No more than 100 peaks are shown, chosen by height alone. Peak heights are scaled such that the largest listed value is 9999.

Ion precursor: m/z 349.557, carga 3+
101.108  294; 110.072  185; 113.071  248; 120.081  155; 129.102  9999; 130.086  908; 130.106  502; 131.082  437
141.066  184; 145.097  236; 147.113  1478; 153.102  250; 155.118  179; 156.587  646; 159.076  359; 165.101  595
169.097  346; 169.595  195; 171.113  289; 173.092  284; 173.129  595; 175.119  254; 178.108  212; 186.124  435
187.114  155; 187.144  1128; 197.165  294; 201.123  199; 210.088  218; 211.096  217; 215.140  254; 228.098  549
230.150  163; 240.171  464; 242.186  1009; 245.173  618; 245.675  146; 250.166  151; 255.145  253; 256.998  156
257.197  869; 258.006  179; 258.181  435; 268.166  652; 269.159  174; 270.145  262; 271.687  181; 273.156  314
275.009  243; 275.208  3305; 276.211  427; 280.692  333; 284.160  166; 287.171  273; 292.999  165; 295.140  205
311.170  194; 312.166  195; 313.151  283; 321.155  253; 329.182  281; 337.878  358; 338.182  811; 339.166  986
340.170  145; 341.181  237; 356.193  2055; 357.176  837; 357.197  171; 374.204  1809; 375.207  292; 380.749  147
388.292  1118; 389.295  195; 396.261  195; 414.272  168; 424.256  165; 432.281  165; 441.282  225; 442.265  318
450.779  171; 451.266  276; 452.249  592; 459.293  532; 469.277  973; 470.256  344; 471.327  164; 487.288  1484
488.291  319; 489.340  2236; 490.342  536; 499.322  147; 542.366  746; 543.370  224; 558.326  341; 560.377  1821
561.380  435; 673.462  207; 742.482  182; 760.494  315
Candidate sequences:
1. KGTSLATIKK (prob. 99%)
Calculated monoisotopic mass: 1045.6495 Da
Matched intensity: 77%
Bonds covered: 8 of 9
Measured neutral mass: 1045.649 Da
Residues whose order the peaks leave open: K1-G2
Assigned peaks:
  129.102 y1-H2O
  275.208 y2
  489.340 y4
  356.193 b4-H2O
  560.377 y5
  374.204 b4
  487.288 b5
  147.113 y1
  187.144 int. TI-CO
  388.292 y3
  242.186 int. IK
  469.277 b5-H2O
  130.086 y1-NH3
  257.197 y2-H2O
  357.176 b4-NH3
  542.366 y5-H2O
  245.173 y4++
  173.129 int. SL-CO
  490.342 y4 isotope
  459.293 a5
  130.106 y1-H2O isotope
  131.082 int. GT-CO
  186.124 b2
  561.380 y5 isotope
  258.181 y2-NH3
  276.211 y2 isotope
  159.076 int. GT
  169.097 b2-NH3
  470.256 b5-NH3
  558.326 b6
  280.692 y5++
  488.291 b5 isotope
  442.265 b9-NH3++
  760.494 y7
  101.108 a1
  375.207 b4 isotope
  173.092 int. AT
  287.171 b3
  270.145 b3-NH3
  215.140 int. TI
  145.097 int. AT-CO
  543.370 y5-H2O isotope
  673.462 y6
  201.123 int. SL
  389.295 y3 isotope
  141.066 int. GT-H2O
  742.482 y7-H2O
  271.687 y5-H2O++
  269.159 b3-H2O
  450.779 b9++
  357.197 b4-H2O isotope
  414.272 int. ATIK
  471.327 y4-H2O
  380.749 y7++
  245.675 y4++ isotope

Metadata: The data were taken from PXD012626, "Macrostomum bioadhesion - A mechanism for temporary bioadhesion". Source organism: Macrostomum lignano. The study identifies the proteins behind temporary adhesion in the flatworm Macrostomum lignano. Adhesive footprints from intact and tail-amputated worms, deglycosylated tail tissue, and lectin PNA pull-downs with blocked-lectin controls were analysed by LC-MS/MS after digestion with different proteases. Recorded for this sample: strain: DV1. Digested with trypsin. Setup: Q Exactive, HCD.